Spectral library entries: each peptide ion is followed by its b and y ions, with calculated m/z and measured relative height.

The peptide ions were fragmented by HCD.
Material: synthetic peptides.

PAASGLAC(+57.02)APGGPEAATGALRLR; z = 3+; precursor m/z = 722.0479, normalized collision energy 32
169.097	550	b2+
175.119	242	y1+
240.134	407	b3+
327.166	147	b4+
384.188	137	b5+
464.788	56	y9++
497.272	119	b6+
568.309	78	b7+
577.836	59	y11++
606.346	38	y12++
634.857	33	y13++
683.383	897	y14++
718.902	320	y15++
728.340	54	b8+
798.917	747	y16++
834.436	999	y17++
890.978	230	y18++
896.429	52	b10+
919.489	418	y19++
953.451	48	b11+
963.005	522	y20++
998.523	707	y21++
1034.042	387	y22++

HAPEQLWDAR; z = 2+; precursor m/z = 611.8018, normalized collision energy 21
209.103	865	b2+
246.156	297	y2+
507.754	67	y8++
543.272	100	y9++
547.262	11	y4+
788.405	9	y6+
917.448	6	y7+
977.448	246	b8+
1014.500	999	y8+
1085.537	58	y9+

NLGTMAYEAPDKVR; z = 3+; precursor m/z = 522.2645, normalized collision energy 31
175.119	111	y1+
228.134	305	b2+
274.187	25	y2+
285.156	24	b3+
307.685	150	y5++
343.203	133	y6++
386.203	20	b4+
402.282	124	y3+
407.725	38	y7++
489.256	258	y8++
517.244	22	b5+
517.309	26	y4+
524.775	379	y9++
590.295	299	y10++
614.362	578	y5+
640.819	132	y11++
669.330	999	y12++
685.399	489	y6+
725.872	72	y13++
814.442	506	y7+
977.505	400	y8+
1048.542	217	y9+
1179.583	31	y10+